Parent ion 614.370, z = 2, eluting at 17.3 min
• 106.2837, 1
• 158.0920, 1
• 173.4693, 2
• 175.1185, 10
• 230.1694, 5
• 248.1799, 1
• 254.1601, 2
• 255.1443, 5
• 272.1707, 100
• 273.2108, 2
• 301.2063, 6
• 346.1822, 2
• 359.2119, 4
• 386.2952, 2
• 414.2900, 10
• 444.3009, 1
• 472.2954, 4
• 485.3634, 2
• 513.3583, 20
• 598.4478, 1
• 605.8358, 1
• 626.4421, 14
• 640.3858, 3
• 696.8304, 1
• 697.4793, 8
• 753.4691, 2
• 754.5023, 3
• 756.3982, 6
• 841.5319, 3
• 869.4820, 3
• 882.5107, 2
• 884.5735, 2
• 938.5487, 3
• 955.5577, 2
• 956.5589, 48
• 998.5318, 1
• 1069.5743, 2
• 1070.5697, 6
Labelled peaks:
  158.0920 y1-NH3
  175.1185 y1
  230.1694 tag ion
  254.1601 y2-H2O
  255.1443 y2-NH3
  272.1707 y2
  273.2108 a1
  301.2063 b1
  386.2952 a2
  414.2900 b2
  485.3634 a3
  513.3583 b3
  598.4478 a4
  626.4421 b4
  697.4793 b5
  754.5023 b6
  841.5319 b7
  938.5487 b8-H2O
  956.5589 b8
What it could be:
- [+229.1629]-ALVIAGSDPR (confidence 0.90)
Matched intensity: 84%; Bonds covered: 9 of 9; From protein: Gylcosyl hydrolase 115 C-terminal domain-containing protein (CTHT_0018210, G0S2R7); Residues: 173-182; Taxon: Chaetomium thermophilum; Precursor neutral mass: 1226.725 Da; Order not fixed by the main ion series: none
Probable second peptide in the scan: [+229.1629]-ELPAIEGNR [z=2] - y3 346.1822, b2 472.2954, b4 640.3858, b5 753.4691, y7 756.3982, y8 869.4820, b6 882.5107

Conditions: The sample under study is from Thermochaetoides thermophila. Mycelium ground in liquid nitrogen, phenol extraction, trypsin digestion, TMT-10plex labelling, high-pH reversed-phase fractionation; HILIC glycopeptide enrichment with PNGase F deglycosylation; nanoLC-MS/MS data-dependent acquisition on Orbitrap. Sample details: strain: CGMCC 3.17990; material: mycelium; medium: CCM medium; time: 3 days growth; temperature: 30, 50 and 55 °C mixed in one TMT set; fraction: 11. Proteins were cut into peptides with trypsin. How were the spectra acquired? On Q Exactive Plus, using HCD.